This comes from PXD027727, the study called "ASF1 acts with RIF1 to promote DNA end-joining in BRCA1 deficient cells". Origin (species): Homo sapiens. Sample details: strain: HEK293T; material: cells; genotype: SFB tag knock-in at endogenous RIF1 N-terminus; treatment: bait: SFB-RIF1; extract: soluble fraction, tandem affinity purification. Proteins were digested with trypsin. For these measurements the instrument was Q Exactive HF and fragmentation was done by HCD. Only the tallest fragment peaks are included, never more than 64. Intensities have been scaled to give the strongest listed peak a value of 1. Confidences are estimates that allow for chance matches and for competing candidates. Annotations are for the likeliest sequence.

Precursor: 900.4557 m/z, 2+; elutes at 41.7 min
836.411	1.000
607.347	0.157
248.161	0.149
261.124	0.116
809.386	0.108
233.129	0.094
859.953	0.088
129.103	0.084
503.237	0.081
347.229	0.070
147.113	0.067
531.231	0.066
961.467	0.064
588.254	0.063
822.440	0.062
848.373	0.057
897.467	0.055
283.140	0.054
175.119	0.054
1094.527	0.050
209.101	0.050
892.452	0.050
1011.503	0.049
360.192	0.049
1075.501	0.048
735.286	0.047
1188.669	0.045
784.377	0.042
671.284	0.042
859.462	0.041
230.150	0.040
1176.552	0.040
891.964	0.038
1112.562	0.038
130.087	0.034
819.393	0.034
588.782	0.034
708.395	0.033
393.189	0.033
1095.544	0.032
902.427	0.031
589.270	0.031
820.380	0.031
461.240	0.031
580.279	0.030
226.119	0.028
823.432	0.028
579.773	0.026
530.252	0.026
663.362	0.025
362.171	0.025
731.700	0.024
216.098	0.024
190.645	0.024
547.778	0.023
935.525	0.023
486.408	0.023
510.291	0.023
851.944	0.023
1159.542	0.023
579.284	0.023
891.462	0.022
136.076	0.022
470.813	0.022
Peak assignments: 147.113 [y_1+], 248.161 [y_2+], 347.229 [y_3+], 510.291 [y_4+], 607.347 [y_5+], 708.395 [y_6+], 822.440 [y_7+], 935.525 [y_8+], 283.140 [b_3+], 129.103 [y_1-H2O+], 130.087 [y_1-NH3+], 230.150 [y_2-H2O+], 1188.669 [y_11-CH4SO+], 393.189 [b_4-H2O+], 530.252 [b_5-H2O+], 531.231 [b_5-NH3+], 588.254 [b_6-NH3+], 735.286 [b_7-NH3+], 848.373 [b_8-NH3+], 961.467 [b_9-NH3+], 1075.501 [b_10-NH3+], 1176.552 [b_11-NH3+], 588.782 [b_11-NH3++], 891.462 [p-H2O++], 360.192 [internal PYV], 362.171 [internal TPY], 461.240 [internal TPYV], 136.076 [imm(Y)], 891.964 [p-H2O++ 13C]
Potential peptides:
1. QGPQHGM[Oxidation]LINTPYVTK 0.90
Modified residues: oxidation on M7; Formula: C79H126N22O24S; Precursor mass error: -3.8 ppm; Share of listed intensity explained: 38%; Backbone bonds with an ion: 9 of 15; Source protein: Acetyl-CoA carboxylase 2 (ACACB, O00763); Residues: 1684-1699; Protein's organism: Homo sapiens; Measured neutral mass: 1798.897 Da; Residues the ladder does not order: Q1-P3, Q4-L8